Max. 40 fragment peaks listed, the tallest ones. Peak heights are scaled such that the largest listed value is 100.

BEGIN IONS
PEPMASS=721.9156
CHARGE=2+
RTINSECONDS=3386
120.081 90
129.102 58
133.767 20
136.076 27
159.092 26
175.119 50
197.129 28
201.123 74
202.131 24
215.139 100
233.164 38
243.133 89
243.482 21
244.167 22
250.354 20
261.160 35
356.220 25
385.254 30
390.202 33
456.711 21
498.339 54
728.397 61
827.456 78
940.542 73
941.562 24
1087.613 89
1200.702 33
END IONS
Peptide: EIIFLVDDIPIR [0.99]
Elemental formula: C68H111N15O19; Monoisotopic mass: 1441.8181 Da; Source protein: Probable xyloglucan endotransglucosylase/hydrolase protein 32 (XTH32, Q9SJL9); Residues: 176-187; Neutral mass: 1441.817 Da; Order taken from the database: E1-I2, P10-I11
Fragment ions: 120.081 [imm F]; 175.119 [y1]; 215.139 [a2]; 233.164 [internal IF-28]; 243.133 [b2]; 261.160 [internal IF]; 356.220 [b3]; 385.254 [y3]; 498.339 [y4]; 728.397 [y6]; 827.456 [y7]; 940.542 [y8]; 1087.613 [y9]; 1200.702 [y10]

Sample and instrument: Material from Arabidopsis thaliana was analysed. The study examines how Rubisco large subunit (RbcL) in Arabidopsis is processed at its N-terminus by chloroplast aminopeptidases (MetAP1C, AMPP2) and the acetyltransferase GNAT7. It asks how disrupting this pathway affects Rubisco assembly, stimulation and stability. This dataset is a quantitative proteome analysis related to AMPP2. The proteins underwent trypsin digestion. These are HCD spectra acquired on Orbitrap Exploris 480.